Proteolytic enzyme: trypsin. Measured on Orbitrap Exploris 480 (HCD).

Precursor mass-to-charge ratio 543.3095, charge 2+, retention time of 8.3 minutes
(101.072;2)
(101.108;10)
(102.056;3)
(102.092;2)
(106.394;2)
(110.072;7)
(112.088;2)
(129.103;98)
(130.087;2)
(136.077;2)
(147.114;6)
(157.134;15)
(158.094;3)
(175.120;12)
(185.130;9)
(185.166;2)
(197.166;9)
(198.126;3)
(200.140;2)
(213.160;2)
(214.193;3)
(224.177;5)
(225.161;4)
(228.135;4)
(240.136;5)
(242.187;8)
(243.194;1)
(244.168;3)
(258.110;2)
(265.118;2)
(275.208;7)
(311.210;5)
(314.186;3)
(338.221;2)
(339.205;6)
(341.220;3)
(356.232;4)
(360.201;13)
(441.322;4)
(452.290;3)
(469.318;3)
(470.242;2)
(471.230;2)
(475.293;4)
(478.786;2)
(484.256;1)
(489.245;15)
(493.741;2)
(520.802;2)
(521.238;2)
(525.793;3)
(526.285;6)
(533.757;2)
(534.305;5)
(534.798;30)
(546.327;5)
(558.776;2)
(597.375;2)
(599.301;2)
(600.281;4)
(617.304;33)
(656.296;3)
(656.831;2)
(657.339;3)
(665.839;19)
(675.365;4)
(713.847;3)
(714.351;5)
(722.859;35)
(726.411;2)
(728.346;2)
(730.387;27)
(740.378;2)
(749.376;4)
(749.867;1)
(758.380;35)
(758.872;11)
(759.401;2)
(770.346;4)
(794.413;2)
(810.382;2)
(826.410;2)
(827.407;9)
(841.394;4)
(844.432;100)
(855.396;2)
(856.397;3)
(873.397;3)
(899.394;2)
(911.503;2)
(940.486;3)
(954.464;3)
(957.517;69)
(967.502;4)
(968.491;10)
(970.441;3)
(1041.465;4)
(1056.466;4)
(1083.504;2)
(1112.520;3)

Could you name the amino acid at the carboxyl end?
Residue: arginine (R).

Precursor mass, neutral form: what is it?
1084.604 Da; that is (m/z − 1.00728) times 2.

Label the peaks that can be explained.
101.072 (Imm-Q); 101.108 (a1); 102.056 (Imm-E); 112.088 (Imm-R-NH3); 158.094 (y1-NH3); 175.120 (y1); 200.140 (internal LN-CO); 214.193 (a2); 224.177 (b2-H2O); 225.161 (b2-NH3); 228.135 (internal LN); 242.187 (b2); 258.110 (internal QE); 338.221 (b3-H2O); 339.205 (b3-NH3); 341.220 (internal LNL); 356.232 (b3); 360.201 (y3); 441.322 (a4); 452.290 (b4-NH3); 469.318 (b4); 471.230 (y4-H2O); 489.245 (y4); 534.305 (precursor-H2O^2); 534.798 (precursor-NH3^2); 597.375 (b5); 600.281 (y5-NH3); 617.304 (y5); 730.387 (y6); 827.407 (y7-NH3); 844.432 (y7); 911.503 (b8); 940.486 (y8-NH3); 957.517 (y8)

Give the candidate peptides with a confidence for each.
KLNLQEGQR
ID confidence: almost certain, 99%

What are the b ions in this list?
b2, b3, b4, b5 and b8.

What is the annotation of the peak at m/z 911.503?
m/z 911.503, ion b8, the first 8 residues (KLNLQEGQ), charge 1+.